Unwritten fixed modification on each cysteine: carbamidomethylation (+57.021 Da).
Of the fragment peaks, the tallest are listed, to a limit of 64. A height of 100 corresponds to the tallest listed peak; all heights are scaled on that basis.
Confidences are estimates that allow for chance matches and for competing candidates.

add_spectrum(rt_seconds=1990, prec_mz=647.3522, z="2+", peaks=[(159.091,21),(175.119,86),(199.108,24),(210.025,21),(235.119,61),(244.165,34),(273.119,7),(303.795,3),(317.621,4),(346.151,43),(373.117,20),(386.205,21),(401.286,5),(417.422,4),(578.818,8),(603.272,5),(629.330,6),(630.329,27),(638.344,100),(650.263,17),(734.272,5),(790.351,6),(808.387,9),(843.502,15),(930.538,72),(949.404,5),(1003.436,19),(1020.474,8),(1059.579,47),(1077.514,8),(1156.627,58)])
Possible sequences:
1. HPESSQQVILR | 0.99
Modifications: none | Calculated monoisotopic mass: 1292.6837 Da | Matched intensity: 64% | Bonds covered: 6 of 10
Fragment annotation:
ion	m/z
y1	175.119
b2	235.119
b3-H2O	346.151
y3	401.286
y10^2+	578.818
precursor-H2O^2+	638.344
y7	843.502
y8	930.538
y9	1059.579
y10	1156.627

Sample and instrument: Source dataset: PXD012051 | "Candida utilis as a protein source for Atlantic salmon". Material from Salmo salar was analysed. Recorded for this sample: material: blood plasma. The digesting enzyme was trypsin. Instrument of acquisition: Q Exactive.